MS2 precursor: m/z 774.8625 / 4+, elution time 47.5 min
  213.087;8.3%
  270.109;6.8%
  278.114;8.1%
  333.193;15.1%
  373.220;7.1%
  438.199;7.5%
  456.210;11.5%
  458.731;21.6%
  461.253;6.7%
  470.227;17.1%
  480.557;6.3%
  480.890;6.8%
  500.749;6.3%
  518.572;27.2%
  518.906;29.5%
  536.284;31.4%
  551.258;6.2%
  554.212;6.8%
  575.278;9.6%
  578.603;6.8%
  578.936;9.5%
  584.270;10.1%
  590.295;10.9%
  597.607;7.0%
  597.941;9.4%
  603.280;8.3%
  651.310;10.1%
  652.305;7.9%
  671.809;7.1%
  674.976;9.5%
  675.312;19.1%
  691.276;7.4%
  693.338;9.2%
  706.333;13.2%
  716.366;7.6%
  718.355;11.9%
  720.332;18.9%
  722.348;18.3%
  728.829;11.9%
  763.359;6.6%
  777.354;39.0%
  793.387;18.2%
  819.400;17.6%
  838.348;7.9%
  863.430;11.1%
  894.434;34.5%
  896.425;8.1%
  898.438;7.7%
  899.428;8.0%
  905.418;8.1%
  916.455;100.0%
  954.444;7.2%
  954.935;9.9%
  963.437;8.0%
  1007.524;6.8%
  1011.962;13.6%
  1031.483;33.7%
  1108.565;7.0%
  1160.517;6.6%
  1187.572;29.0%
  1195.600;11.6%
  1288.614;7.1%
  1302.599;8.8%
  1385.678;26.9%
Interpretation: SAPN(deam)GSVFLFHAC(cam)AHNPTGVDPTQEQWK 60%; alternatively SAPNGSVFLFHAC(cam)AHN(deam)PTGVDPTQEQWK 10%; alternatively something else 30%
Peak assignments (best match): 270.109 PN(deam)G internal, 333.193 y2, 456.210 PTQE internal, 458.731 y7^2, 461.253 y3, 470.227 PTGVD internal, 584.270 PTQEQ internal, 590.295 y4, 603.280 PN(deam)GSVF internal, 693.338 y12^2, 718.355 y5, 819.400 y6, 898.438 y7-H2O, 899.428 y7-NH3, 916.455 y7, 1031.483 y8, 1187.572 y10, 1288.614 y11, 1385.678 y12

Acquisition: Derived from Fusarium graminearum. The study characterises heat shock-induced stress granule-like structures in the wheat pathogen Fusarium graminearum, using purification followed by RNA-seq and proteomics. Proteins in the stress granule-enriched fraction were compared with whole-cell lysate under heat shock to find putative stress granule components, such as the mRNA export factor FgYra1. Sample details: extract: stress granule-enriched fraction. Digestion of the proteins employed trypsin. The instrument was Q Exactive.